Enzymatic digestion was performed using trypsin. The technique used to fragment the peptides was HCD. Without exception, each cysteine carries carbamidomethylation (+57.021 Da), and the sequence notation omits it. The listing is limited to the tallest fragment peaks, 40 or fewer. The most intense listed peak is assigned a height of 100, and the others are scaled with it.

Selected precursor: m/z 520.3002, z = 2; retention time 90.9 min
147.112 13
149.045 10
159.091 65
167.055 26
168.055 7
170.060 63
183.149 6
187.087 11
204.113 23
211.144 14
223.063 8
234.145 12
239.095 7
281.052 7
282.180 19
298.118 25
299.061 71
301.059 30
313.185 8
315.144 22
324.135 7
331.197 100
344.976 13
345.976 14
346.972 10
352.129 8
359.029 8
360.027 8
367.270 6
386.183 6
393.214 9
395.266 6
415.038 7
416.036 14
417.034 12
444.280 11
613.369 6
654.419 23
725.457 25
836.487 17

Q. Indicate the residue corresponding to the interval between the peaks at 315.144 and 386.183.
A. Observed difference: 71.039. Matching residue: alanine (A). Residue mass: 71.037.

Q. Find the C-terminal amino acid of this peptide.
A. Lysine, i.e. K.

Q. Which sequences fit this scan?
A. WQAPIIPSK
Confidence in the match: 99%
Runners-up: -

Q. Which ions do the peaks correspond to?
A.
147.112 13 y1
149.045 10 unknown
159.091 65 imm W
167.055 26 unknown
168.055 7 unknown
170.060 63 unknown
183.149 6 internal PI-CO
187.087 11 unknown
204.113 23 unknown
211.144 14 internal PI
223.063 8 unknown
234.145 12 y2
239.095 7 unknown
281.052 7 unknown
282.180 19 internal API
298.118 25 b2-NH3
299.061 71 unknown
301.059 30 unknown
313.185 8 y3-H2O
315.144 22 b2
324.135 7 unknown
331.197 100 y3
344.976 13 unknown
345.976 14 unknown
346.972 10 unknown
352.129 8 unknown
359.029 8 unknown
360.027 8 unknown
367.270 6 unknown
386.183 6 b3
393.214 9 unknown
395.266 6 internal APII
415.038 7 unknown
416.036 14 unknown
417.034 12 unknown
444.280 11 y4
613.369 6 unknown
654.419 23 y6
725.457 25 y7
836.487 17 y8-NH3

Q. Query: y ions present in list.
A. y1, y2, y3, y4, y6 and y7.

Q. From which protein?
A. Cupin type-2 domain-containing protein (B9G79_14160, A0A1Z3NB27, Bdellovibrio bacteriovorus), residues 6 to 14.

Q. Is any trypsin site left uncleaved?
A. None.

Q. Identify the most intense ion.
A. m/z 331.197, ion y3, the last 3 residues (PSK), charge 1+.